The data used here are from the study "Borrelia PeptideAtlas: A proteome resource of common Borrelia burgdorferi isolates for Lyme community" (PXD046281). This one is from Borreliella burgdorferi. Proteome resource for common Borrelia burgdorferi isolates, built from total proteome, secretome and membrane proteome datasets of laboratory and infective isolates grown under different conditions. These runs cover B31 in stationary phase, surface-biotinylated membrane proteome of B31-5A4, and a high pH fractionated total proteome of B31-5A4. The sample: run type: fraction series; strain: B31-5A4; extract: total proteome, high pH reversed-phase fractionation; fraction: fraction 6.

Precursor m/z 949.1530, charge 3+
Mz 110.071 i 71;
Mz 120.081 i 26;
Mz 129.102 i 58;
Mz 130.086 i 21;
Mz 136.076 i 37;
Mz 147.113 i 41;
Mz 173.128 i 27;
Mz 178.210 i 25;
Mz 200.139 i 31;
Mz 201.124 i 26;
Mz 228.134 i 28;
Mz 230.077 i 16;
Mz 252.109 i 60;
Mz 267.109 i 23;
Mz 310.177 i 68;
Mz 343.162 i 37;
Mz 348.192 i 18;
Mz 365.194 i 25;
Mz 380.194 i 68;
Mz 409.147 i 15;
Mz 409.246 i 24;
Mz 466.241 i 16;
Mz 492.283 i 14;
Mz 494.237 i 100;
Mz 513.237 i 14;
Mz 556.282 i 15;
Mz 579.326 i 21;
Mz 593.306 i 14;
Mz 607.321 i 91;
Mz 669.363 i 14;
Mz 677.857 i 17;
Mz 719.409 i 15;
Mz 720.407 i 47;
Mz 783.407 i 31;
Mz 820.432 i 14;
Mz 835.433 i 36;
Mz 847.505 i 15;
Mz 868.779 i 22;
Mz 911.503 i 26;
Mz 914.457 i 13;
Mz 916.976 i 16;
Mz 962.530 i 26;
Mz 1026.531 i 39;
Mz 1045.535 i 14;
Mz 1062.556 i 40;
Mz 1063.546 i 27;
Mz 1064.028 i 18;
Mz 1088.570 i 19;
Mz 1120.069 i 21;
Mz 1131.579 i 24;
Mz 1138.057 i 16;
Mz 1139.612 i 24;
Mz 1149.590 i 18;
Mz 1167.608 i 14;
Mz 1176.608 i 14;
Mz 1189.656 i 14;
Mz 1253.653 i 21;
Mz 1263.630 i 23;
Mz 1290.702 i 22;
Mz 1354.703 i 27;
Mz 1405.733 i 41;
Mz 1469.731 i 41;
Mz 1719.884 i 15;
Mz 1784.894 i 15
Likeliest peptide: IEHNIIDNLSNLDTNLDKNLM[Oxidation]VYK - very strong
Chemical formula: C123H201N33O42S
Theoretical neutral mass: 2844.4328 Da
Explained intensity: 86%
Precursor neutral mass: 2844.437 Da
Residues the ladder does not order: I1-H3, N8-L9
Peak identities: 110.071 immonium H | 129.102 y1-H2O | 130.086 y1-NH3 | 136.076 immonium Y | 147.113 y1 | 173.128 int LS-CO | 200.139 int NI-CO | 201.124 int LS | 228.134 int NI | 230.077 int DN | 252.109 int HN | 267.109 int EH | 310.177 y2 | 343.162 int IDN | 365.194 int HNI | 380.194 b3 | 409.246 y3 | 466.241 b8-H2O²⁺ | 492.283 y4-CH4SO | 494.237 b4 | 556.282 y4 | 579.326 a5 | 607.321 b5 | 669.363 y5 | 677.857 y11²⁺ | 719.409 y6-CH4SO | 720.407 b6 | 783.407 y6 | 835.433 b7 | 847.505 y7-CH4SO | 911.503 y7 | 962.530 y8-CH4SO | 1026.531 y8 | 1045.535 b9-NH3 | 1062.556 b9 | 1063.546 b9 13C | 1120.069 y19²⁺ | 1131.579 b10-H2O | 1139.612 y9 | 1149.590 b10 | 1167.608 y20-H2O²⁺ | 1176.608 y20²⁺ | 1189.656 y10-CH4SO | 1253.653 y10 | 1263.630 b11 | 1290.702 y11-CH4SO | 1354.703 y11 | 1405.733 y12-CH4SO | 1469.731 y12 | 1719.884 y15-CH4SO